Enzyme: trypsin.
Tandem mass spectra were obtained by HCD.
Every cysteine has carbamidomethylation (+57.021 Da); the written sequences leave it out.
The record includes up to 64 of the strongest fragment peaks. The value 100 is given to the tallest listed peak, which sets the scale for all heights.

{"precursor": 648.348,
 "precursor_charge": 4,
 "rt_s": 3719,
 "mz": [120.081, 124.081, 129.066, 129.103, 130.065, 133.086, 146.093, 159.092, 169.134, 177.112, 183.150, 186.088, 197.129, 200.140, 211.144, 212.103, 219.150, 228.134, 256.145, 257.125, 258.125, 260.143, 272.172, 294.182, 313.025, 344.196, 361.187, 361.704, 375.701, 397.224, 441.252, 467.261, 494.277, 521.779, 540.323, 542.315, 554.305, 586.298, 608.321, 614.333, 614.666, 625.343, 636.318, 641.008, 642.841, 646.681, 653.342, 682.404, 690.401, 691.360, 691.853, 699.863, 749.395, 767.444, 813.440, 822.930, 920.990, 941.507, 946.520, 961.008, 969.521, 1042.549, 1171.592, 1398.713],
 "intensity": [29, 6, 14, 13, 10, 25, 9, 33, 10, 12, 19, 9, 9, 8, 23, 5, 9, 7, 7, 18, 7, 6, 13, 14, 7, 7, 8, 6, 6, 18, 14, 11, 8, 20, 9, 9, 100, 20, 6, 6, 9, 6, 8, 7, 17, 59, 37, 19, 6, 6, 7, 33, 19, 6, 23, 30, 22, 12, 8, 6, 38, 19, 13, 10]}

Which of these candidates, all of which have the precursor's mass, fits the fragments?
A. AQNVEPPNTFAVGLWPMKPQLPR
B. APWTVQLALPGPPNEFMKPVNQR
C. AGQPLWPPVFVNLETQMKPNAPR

C, which is AGQPLWPPVFVNLETQMKPNAPR.

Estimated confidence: 0.99
Labelled peaks: {"y(5)+": 554.31, "y(17)+++": 646.68, "y(17)++": 969.52, "b(6)+": 653.34, "y(12)++": 699.86, "imm(W)": 159.09, "y(14)++": 822.93, "imm(F)": 120.08, "int. PL": 211.14, "y(7)+": 813.44, "y(16)++": 920.99, "y(9)++": 521.78, "y(10)++": 586.30, "y(13)++": 749.40, "int. PL-CO": 183.15, "y(9)+": 1042.55, "y(6)+": 682.40, "int. PLW": 397.22, "b(3)+": 257.13, "y(11)++": 642.84, "int. PPVF": 441.25, "b(2)+": 129.07, "int. PPV": 294.18, "y(10)+": 1171.59, "y(2)+": 272.17, "y(8)+": 941.51, "b(5)+": 467.26, "y(12)+": 1398.71, "int. PV-CO": 169.13, "int. PPVFV": 540.32, "int. GQ": 186.09, "y(16)+++ isotope": 614.67, "int. PV": 197.13, "b(6)-NH3+": 636.32, "int. PLWP": 494.28, "int. NL-CO": 200.14, "int. FVN": 361.19, "b(9)+": 946.52, "int. NL": 228.13, "int. PVF": 344.20, "y(17)-NH3++": 961.01, "int. MK": 260.14, "a(6)+": 625.34, "y(16)+++": 614.33, "int. PLWPPV": 690.40, "int. PN": 212.10}